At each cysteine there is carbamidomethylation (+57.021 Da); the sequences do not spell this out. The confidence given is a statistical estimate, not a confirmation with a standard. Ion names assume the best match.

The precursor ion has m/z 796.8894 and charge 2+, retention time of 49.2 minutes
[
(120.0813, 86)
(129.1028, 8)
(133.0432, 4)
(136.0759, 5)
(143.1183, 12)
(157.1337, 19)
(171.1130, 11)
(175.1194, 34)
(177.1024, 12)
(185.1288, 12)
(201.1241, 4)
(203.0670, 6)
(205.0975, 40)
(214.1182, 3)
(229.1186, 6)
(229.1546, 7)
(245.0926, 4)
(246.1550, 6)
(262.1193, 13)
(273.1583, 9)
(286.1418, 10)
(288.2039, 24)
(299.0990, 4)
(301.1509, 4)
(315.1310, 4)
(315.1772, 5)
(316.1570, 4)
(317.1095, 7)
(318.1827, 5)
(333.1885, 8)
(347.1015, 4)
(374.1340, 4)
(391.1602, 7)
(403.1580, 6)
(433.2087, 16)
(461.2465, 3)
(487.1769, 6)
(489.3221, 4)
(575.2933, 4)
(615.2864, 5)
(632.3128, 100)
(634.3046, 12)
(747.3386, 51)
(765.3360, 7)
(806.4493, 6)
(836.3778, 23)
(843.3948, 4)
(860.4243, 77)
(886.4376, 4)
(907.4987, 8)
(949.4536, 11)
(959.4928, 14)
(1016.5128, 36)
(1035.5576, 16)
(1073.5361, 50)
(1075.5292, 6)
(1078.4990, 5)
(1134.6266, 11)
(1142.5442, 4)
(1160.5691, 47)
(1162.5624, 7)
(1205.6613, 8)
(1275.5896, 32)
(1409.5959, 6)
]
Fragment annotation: 175.1194 = y1 +R; 246.1550 = y2 +A; 333.1885 = y3 +S; 461.2465 = y4 +Q; 575.2933 = y5 +N; 632.3128 = y6 +G; 747.3386 = y7 +D; 860.4243 = y8 +L; 959.4928 = y9 +V; 1016.5128 = y10 +G; 1073.5361 = y11 +G; 1160.5691 = y12 +S; 1275.5896 = y13 +D; 205.0975 = b2 +FG; 318.1827 = b3 +L; 433.2087 = b4 +D; 315.1772 = y3-H2O; 615.2864 = y6-NH3; 843.3948 = y8-NH3; 177.1024 = a2; 143.1183 = GL-CO internal; 171.1130 = GL internal; 201.1241 = LD-CO internal; 203.0670 = DS internal; 214.1182 = GGV internal; 229.1186 = LD internal; 286.1418 = GLD internal; 301.1509 = SGGV internal; 317.1095 = DSGG internal; 120.0813 = imm. F
Leading candidate: FGLDSGGVLDGNQSAR [0.99]
Elemental formula: C66H105N21O25; Intensity explained: 72%; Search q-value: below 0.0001; Protein: Alpha-D-phosphohexomutase alpha/beta/alpha domain-containing protein (HMPREF9195_00290, A0AA87TH41); Protein positions: 141-156; Precursor neutral mass: 1591.764 Da

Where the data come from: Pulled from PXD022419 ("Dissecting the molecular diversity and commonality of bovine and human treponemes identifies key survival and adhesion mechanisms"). Sample conditions: material: cell pellet. Proteins were proteolysed with trypsin. Acquisition instrument: Q Exactive.